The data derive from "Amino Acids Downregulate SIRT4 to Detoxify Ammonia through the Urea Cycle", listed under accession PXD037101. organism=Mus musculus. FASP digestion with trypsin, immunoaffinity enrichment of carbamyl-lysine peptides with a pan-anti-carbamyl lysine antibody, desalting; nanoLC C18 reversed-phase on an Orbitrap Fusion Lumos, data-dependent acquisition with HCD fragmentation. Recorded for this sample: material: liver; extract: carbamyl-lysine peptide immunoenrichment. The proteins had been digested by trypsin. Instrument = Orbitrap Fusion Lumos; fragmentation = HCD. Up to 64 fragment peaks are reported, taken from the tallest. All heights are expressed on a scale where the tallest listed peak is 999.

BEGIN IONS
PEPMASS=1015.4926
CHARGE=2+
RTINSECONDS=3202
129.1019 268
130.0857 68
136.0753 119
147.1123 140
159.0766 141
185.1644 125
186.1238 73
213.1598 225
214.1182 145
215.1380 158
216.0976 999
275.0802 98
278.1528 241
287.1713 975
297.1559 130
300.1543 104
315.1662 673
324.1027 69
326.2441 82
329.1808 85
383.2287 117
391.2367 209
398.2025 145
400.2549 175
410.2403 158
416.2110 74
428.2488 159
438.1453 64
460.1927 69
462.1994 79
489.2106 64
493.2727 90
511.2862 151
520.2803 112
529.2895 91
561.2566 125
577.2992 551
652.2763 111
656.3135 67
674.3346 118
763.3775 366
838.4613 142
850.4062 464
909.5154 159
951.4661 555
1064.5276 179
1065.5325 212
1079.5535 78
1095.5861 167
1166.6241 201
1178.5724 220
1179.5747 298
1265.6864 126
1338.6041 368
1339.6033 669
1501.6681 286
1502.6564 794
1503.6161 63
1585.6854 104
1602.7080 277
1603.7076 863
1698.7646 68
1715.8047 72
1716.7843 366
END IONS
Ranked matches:
1) TGGVLTYC[+57.0215]NLTSWGELMK - 0.99
Molecular formula: C89H140N22O28S2; Calculated monoisotopic mass: 2028.9649 Da; Cleavages seen: 16 of 17; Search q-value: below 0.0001
Peak labels:
ion	m/z
y1-H2O	129.1019
y1-NH3	130.0857
immonium Y	136.0753
y1	147.1123
b2	159.0766
int VL-CO	185.1644
int VL	213.1598
int GGV	214.1182
int LT	215.1380
b3	216.0976
int C[+57.0215]N	275.0802
y2	278.1528
a4	287.1713
b4-H2O	297.1559
int GEL	300.1543
b4	315.1662
int YC[+57.0215]	324.1027
int NLT	329.1808
y3	391.2367
a5	400.2549
b5-H2O	410.2403
int NLTS	416.2110
b5	428.2488
int YC[+57.0215]N	438.1453
int C[+57.0215]NLT	489.2106
b6-H2O	511.2862
y4	520.2803
b6	529.2895
y5	577.2992
y6	763.3775
y7	850.4062
y8	951.4661
y9	1064.5276
y9 13C	1065.5325
y10	1178.5724
y10 13C	1179.5747
y11	1338.6041
y12	1501.6681
y13-NH3	1585.6854
y13	1602.7080
y14-NH3	1698.7646
y14	1715.8047